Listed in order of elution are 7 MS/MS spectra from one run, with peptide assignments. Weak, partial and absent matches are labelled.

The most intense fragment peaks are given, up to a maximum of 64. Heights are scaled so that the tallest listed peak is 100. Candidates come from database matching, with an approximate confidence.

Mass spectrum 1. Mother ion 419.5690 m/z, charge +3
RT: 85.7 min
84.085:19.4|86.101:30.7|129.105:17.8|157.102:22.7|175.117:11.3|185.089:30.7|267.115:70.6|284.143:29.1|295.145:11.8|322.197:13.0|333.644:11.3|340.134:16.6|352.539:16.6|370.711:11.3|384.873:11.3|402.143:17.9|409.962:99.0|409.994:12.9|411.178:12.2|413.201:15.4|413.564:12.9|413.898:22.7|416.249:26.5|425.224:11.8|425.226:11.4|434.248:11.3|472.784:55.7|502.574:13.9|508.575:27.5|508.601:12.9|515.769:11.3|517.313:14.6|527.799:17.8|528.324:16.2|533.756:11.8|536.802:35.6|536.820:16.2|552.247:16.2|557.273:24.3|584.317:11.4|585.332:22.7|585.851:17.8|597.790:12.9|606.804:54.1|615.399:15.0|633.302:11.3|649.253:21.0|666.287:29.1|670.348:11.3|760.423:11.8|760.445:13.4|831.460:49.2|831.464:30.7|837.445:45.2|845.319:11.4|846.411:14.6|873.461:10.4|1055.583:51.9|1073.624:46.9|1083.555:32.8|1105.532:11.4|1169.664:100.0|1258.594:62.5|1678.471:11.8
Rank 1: SPQLASRPTATK - 99%
Share of listed intensity explained: 29%
Ion assignments:
84.085:19.4 unassigned|86.101:30.7 unassigned|129.105:17.8 unassigned|157.102:22.7 unassigned|175.117:11.3 unassigned|185.089:30.7 b2|267.115:70.6 unassigned|284.143:29.1 unassigned|295.145:11.8 b3-H2O|322.197:13.0 unassigned|333.644:11.3 unassigned|340.134:16.6 unassigned|352.539:16.6 unassigned|370.711:11.3 b7++|384.873:11.3 unassigned|402.143:17.9 unassigned|409.962:99.0 unassigned|409.994:12.9 unassigned|411.178:12.2 unassigned|413.201:15.4 unassigned|413.564:12.9 precursor-H2O+++|413.898:22.7 precursor-NH3+++|416.249:26.5 unassigned|425.224:11.8 unassigned|425.226:11.4 unassigned|434.248:11.3 unassigned|472.784:55.7 y9++|502.574:13.9 unassigned|508.575:27.5 unassigned|508.601:12.9 unassigned|515.769:11.3 unassigned|517.313:14.6 unassigned|527.799:17.8 y10-H2O++|528.324:16.2 unassigned|533.756:11.8 unassigned|536.802:35.6 y10++|536.820:16.2 unassigned|552.247:16.2 unassigned|557.273:24.3 unassigned|584.317:11.4 unassigned|585.332:22.7 y11++|585.851:17.8 unassigned|597.790:12.9 unassigned|606.804:54.1 unassigned|615.399:15.0 unassigned|633.302:11.3 unassigned|649.253:21.0 unassigned|666.287:29.1 unassigned|670.348:11.3 unassigned|760.423:11.8 y7|760.445:13.4 unassigned|831.460:49.2 unassigned|831.464:30.7 y8|837.445:45.2 b8|845.319:11.4 unassigned|846.411:14.6 unassigned|873.461:10.4 unassigned|1055.583:51.9 y10-NH3|1073.624:46.9 unassigned|1083.555:32.8 unassigned|1105.532:11.4 unassigned|1169.664:100.0 y11|1258.594:62.5 unassigned|1678.471:11.8 unassigned

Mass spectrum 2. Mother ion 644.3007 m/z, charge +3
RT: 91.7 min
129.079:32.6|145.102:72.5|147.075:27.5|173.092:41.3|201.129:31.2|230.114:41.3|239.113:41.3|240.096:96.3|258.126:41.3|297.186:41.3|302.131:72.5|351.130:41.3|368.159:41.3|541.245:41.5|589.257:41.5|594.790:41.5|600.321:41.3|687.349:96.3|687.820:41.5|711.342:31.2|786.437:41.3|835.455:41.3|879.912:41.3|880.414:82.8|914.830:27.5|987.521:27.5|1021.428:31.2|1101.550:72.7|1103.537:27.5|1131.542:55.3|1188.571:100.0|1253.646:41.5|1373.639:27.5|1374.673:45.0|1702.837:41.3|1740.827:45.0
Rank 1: TAEQQNASDAEVSH(cam)MKK - 40%; or TAEQQNASDAEVSHMK(cam)K - 15%; or TAEQQNASDAEVSHM(cam)KK - 15%
The site of the modification is ambiguous.
Ion assignments (first sequence):
129.079:32.6 unassigned|145.102:72.5 unassigned|147.075:27.5 unassigned|173.092:41.3 b2|201.129:31.2 unassigned|230.114:41.3 unassigned|239.113:41.3 unassigned|240.096:96.3 unassigned|258.126:41.3 unassigned|297.186:41.3 unassigned|302.131:72.5 b3|351.130:41.3 unassigned|368.159:41.3 unassigned|541.245:41.5 unassigned|589.257:41.5 unassigned|594.790:41.5 y10++|600.321:41.3 y4|687.349:96.3 y5|687.820:41.5 unassigned|711.342:31.2 unassigned|786.437:41.3 y6|835.455:41.3 unassigned|879.912:41.3 y15++|880.414:82.8 y15++ 13C|914.830:27.5 unassigned|987.521:27.5 unassigned|1021.428:31.2 unassigned|1101.550:72.7 y9|1103.537:27.5 unassigned|1131.542:55.3 unassigned|1188.571:100.0 y10|1253.646:41.5 unassigned|1373.639:27.5 y12|1374.673:45.0 unassigned|1702.837:41.3 unassigned|1740.827:45.0 y15-H2O

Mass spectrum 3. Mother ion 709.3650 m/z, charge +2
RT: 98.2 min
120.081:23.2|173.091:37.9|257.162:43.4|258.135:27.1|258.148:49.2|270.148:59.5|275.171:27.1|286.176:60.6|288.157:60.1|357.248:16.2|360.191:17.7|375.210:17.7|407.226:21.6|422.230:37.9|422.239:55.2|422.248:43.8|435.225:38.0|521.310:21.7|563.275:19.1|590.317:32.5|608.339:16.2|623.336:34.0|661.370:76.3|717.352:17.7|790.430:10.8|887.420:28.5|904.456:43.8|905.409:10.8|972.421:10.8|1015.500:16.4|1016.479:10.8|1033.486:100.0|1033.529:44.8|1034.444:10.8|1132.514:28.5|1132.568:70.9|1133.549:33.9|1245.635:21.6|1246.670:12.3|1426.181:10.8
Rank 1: TALVENEAK(cam)TER - 40%; or TALVENEAKTE(cam)R - 30%
The site of the modification is ambiguous.
Ion assignments (first sequence):
120.081:23.2 unassigned|173.091:37.9 b2|257.162:43.4 internal AK(cam)|258.135:27.1 unassigned|258.148:49.2 unassigned|270.148:59.5 unassigned|275.171:27.1 unassigned|286.176:60.6 b3|288.157:60.1 unassigned|357.248:16.2 unassigned|360.191:17.7 unassigned|375.210:17.7 unassigned|407.226:21.6 unassigned|422.230:37.9 unassigned|422.239:55.2 unassigned|422.248:43.8 unassigned|435.225:38.0 unassigned|521.310:21.7 unassigned|563.275:19.1 unassigned|590.317:32.5 y4|608.339:16.2 unassigned|623.336:34.0 y10++|661.370:76.3 y5|717.352:17.7 unassigned|790.430:10.8 unassigned|887.420:28.5 y7-NH3|904.456:43.8 y7|905.409:10.8 unassigned|972.421:10.8 unassigned|1015.500:16.4 y8-H2O|1016.479:10.8 y8-NH3|1033.486:100.0 y8|1033.529:44.8 unassigned|1034.444:10.8 unassigned|1132.514:28.5 unassigned|1132.568:70.9 y9|1133.549:33.9 unassigned|1245.635:21.6 y10|1246.670:12.3 unassigned|1426.181:10.8 unassigned

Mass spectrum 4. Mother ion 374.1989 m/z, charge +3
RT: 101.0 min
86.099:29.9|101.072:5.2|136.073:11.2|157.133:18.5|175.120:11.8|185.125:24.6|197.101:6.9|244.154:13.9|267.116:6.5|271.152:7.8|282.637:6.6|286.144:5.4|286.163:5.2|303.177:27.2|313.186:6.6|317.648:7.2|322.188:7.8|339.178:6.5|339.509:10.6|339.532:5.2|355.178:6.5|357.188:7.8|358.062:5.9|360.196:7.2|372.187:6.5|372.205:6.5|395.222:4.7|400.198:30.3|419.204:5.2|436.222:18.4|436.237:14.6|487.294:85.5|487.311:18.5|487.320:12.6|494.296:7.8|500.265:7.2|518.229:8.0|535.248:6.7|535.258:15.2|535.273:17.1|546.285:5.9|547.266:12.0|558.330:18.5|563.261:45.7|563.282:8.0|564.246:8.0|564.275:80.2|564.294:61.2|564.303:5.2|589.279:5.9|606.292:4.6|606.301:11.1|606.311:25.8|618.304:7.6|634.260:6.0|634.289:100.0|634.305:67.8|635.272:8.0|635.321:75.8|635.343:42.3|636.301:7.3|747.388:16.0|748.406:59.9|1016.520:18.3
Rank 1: (cam)-GREYALAQR - 30%; or GRE(cam)YALAQR - 25%
The site of the modification is ambiguous.
Ion assignments (first sequence):
86.099:29.9 unassigned|101.072:5.2 imm Q|136.073:11.2 unassigned|157.133:18.5 unassigned|175.120:11.8 y1|185.125:24.6 unassigned|197.101:6.9 unassigned|244.154:13.9 y4++|267.116:6.5 unassigned|271.152:7.8 b2|282.637:6.6 unassigned|286.144:5.4 unassigned|286.163:5.2 unassigned|303.177:27.2 y2|313.186:6.6 internal LAQ|317.648:7.2 b5++|322.188:7.8 unassigned|339.178:6.5 unassigned|339.509:10.6 unassigned|339.532:5.2 unassigned|355.178:6.5 unassigned|357.188:7.8 y3-NH3|358.062:5.9 unassigned|360.196:7.2 unassigned|372.187:6.5 unassigned|372.205:6.5 a3|395.222:4.7 unassigned|400.198:30.3 b3|419.204:5.2 unassigned|436.222:18.4 unassigned|436.237:14.6 unassigned|487.294:85.5 y4|487.311:18.5 unassigned|487.320:12.6 unassigned|494.296:7.8 unassigned|500.265:7.2 unassigned|518.229:8.0 unassigned|535.248:6.7 unassigned|535.258:15.2 unassigned|535.273:17.1 unassigned|546.285:5.9 unassigned|547.266:12.0 unassigned|558.330:18.5 y5|563.261:45.7 b4|563.282:8.0 unassigned|564.246:8.0 unassigned|564.275:80.2 unassigned|564.294:61.2 unassigned|564.303:5.2 unassigned|589.279:5.9 unassigned|606.292:4.6 unassigned|606.301:11.1 a5|606.311:25.8 unassigned|618.304:7.6 unassigned|634.260:6.0 unassigned|634.289:100.0 b5|634.305:67.8 unassigned|635.272:8.0 unassigned|635.321:75.8 unassigned|635.343:42.3 unassigned|636.301:7.3 unassigned|747.388:16.0 b6|748.406:59.9 unassigned|1016.520:18.3 unassigned

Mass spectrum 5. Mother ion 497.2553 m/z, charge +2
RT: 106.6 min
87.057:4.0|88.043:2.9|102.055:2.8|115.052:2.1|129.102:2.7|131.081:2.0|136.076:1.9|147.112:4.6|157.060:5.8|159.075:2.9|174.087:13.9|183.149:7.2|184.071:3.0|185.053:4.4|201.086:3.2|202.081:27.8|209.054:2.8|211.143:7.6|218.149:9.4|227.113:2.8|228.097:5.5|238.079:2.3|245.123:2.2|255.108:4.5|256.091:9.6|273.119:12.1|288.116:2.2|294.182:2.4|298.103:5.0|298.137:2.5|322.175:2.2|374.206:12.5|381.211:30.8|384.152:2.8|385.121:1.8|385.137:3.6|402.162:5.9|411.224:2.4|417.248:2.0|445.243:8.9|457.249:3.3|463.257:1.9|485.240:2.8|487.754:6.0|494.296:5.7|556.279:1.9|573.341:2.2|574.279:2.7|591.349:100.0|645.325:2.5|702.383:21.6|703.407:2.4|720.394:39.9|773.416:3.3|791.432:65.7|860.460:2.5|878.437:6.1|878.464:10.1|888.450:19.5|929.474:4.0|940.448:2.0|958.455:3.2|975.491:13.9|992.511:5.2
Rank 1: NSAEPIYAK selected as M+1 - 99%
Share of listed intensity explained: 80%
Protein match: Cag pathogenicity island protein (cagA, Q8KZI6)
Ion assignments:
87.057:4.0 unassigned|88.043:2.9 unassigned|102.055:2.8 imm E|115.052:2.1 unassigned|129.102:2.7 y1-H2O|131.081:2.0 internal SA-CO|136.076:1.9 imm Y|147.112:4.6 y1|157.060:5.8 unassigned|159.075:2.9 internal SA|174.087:13.9 a2|183.149:7.2 internal PI-CO|184.071:3.0 b2-H2O|185.053:4.4 b2-NH3|201.086:3.2 internal AE|202.081:27.8 b2|209.054:2.8 unassigned|211.143:7.6 internal PI|218.149:9.4 y2|227.113:2.8 unassigned|228.097:5.5 unassigned|238.079:2.3 unassigned|245.123:2.2 a3|255.108:4.5 b3-H2O|256.091:9.6 b3-NH3|273.119:12.1 b3|288.116:2.2 internal SAE|294.182:2.4 unassigned|298.103:5.0 unassigned|298.137:2.5 internal AEP|322.175:2.2 unassigned|374.206:12.5 internal PIY|381.211:30.8 y3|384.152:2.8 b4-H2O|385.121:1.8 unassigned|385.137:3.6 b4-NH3|402.162:5.9 b4|411.224:2.4 internal AEPI|417.248:2.0 unassigned|445.243:8.9 internal PIYA|457.249:3.3 unassigned|463.257:1.9 unassigned|485.240:2.8 unassigned|487.754:6.0 precursor-H2O++|494.296:5.7 y4|556.279:1.9 unassigned|573.341:2.2 unassigned|574.279:2.7 unassigned|591.349:100.0 y5|645.325:2.5 unassigned|702.383:21.6 y6-H2O|703.407:2.4 unassigned|720.394:39.9 y6|773.416:3.3 y7-H2O|791.432:65.7 y7|860.460:2.5 y8-H2O|878.437:6.1 unassigned|878.464:10.1 y8|888.450:19.5 unassigned|929.474:4.0 unassigned|940.448:2.0 unassigned|958.455:3.2 unassigned|975.491:13.9 unassigned|992.511:5.2 unassigned

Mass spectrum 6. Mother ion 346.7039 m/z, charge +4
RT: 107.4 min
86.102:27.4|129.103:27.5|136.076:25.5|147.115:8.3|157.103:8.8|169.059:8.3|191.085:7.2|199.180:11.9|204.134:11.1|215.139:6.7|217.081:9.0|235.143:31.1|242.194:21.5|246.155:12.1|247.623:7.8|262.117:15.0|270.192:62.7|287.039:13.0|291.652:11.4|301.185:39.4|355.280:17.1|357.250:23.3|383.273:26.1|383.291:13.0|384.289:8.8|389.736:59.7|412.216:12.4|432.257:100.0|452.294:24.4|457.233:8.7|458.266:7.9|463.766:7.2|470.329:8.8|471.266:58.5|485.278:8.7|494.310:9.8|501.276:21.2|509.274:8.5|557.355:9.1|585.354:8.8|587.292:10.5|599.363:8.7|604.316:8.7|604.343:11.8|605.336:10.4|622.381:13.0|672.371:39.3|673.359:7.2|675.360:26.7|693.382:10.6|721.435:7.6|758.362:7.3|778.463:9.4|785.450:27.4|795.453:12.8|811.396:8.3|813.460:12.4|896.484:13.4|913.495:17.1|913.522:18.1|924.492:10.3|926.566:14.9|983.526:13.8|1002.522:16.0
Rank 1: RIISEIDKQPK(cam) - 30%
Ion assignments:
86.102:27.4 unassigned|129.103:27.5 unassigned|136.076:25.5 unassigned|147.115:8.3 unassigned|157.103:8.8 unassigned|169.059:8.3 unassigned|191.085:7.2 unassigned|199.180:11.9 unassigned|204.134:11.1 y1|215.139:6.7 unassigned|217.081:9.0 unassigned|235.143:31.1 unassigned|242.194:21.5 a2|246.155:12.1 unassigned|247.623:7.8 unassigned|262.117:15.0 unassigned|270.192:62.7 b2|287.039:13.0 unassigned|291.652:11.4 unassigned|301.185:39.4 y2|355.280:17.1 a3|357.250:23.3 unassigned|383.273:26.1 b3|383.291:13.0 unassigned|384.289:8.8 unassigned|389.736:59.7 unassigned|412.216:12.4 y3-NH3|432.257:100.0 unassigned|452.294:24.4 b4-H2O|457.233:8.7 unassigned|458.266:7.9 unassigned|463.766:7.2 unassigned|470.329:8.8 unassigned|471.266:58.5 unassigned|485.278:8.7 unassigned|494.310:9.8 unassigned|501.276:21.2 y8++|509.274:8.5 unassigned|557.355:9.1 unassigned|585.354:8.8 unassigned|587.292:10.5 unassigned|599.363:8.7 b5|604.316:8.7 unassigned|604.343:11.8 unassigned|605.336:10.4 y10-H2O++|622.381:13.0 unassigned|672.371:39.3 y5|673.359:7.2 unassigned|675.360:26.7 unassigned|693.382:10.6 unassigned|721.435:7.6 unassigned|758.362:7.3 unassigned|778.463:9.4 unassigned|785.450:27.4 y6|795.453:12.8 unassigned|811.396:8.3 unassigned|813.460:12.4 unassigned|896.484:13.4 y7-H2O|913.495:17.1 unassigned|913.522:18.1 unassigned|924.492:10.3 unassigned|926.566:14.9 unassigned|983.526:13.8 y8-H2O|1002.522:16.0 unassigned

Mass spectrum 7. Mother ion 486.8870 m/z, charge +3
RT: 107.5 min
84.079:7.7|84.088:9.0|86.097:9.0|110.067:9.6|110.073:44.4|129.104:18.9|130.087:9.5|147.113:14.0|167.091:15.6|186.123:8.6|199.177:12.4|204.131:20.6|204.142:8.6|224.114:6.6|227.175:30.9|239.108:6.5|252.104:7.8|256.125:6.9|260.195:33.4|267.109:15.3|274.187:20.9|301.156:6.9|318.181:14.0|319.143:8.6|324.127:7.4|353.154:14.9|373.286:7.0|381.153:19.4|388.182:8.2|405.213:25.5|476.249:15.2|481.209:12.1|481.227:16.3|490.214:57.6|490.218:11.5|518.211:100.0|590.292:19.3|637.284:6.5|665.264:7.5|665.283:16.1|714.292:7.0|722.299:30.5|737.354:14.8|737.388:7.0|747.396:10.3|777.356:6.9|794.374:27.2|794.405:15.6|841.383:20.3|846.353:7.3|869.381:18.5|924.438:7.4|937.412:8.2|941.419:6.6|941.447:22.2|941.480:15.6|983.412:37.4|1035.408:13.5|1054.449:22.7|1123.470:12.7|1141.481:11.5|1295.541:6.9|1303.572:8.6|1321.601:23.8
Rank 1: (cam)-HEGHFGFNASNGK - 60%; or HEGH(cam)FGFNASNGK - 10%
The site of the modification is ambiguous.
Ion assignments (first sequence):
84.079:7.7 unassigned|84.088:9.0 unassigned|86.097:9.0 unassigned|110.067:9.6 unassigned|110.073:44.4 imm H|129.104:18.9 y1-H2O|130.087:9.5 y1-NH3|147.113:14.0 y1|167.091:15.6 a1|186.123:8.6 y2-H2O|199.177:12.4 unassigned|204.131:20.6 y2|204.142:8.6 unassigned|224.114:6.6 unassigned|227.175:30.9 unassigned|239.108:6.5 unassigned|252.104:7.8 unassigned|256.125:6.9 unassigned|260.195:33.4 unassigned|267.109:15.3 unassigned|274.187:20.9 unassigned|301.156:6.9 y3-NH3|318.181:14.0 y3|319.143:8.6 internal GFN|324.127:7.4 b2|353.154:14.9 a3|373.286:7.0 unassigned|381.153:19.4 b3|388.182:8.2 y4-NH3|405.213:25.5 y4|476.249:15.2 y5|481.209:12.1 precursor-NH3+++|481.227:16.3 unassigned|490.214:57.6 a4|490.218:11.5 unassigned|518.211:100.0 b4|590.292:19.3 y6|637.284:6.5 a5|665.264:7.5 unassigned|665.283:16.1 b5|714.292:7.0 unassigned|722.299:30.5 b6|737.354:14.8 y7|737.388:7.0 unassigned|747.396:10.3 unassigned|777.356:6.9 y8-NH3|794.374:27.2 y8|794.405:15.6 unassigned|841.383:20.3 unassigned|846.353:7.3 unassigned|869.381:18.5 b7|924.438:7.4 y9-NH3|937.412:8.2 unassigned|941.419:6.6 unassigned|941.447:22.2 y9|941.480:15.6 unassigned|983.412:37.4 b8|1035.408:13.5 unassigned|1054.449:22.7 b9|1123.470:12.7 b10-H2O|1141.481:11.5 b10|1295.541:6.9 b12-NH3|1303.572:8.6 unassigned|1321.601:23.8 unassigned

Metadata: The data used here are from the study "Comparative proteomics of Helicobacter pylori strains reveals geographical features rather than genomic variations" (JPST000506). Recorded for this sample: organism: Helicobacter pylori. The digest was prepared with trypsin.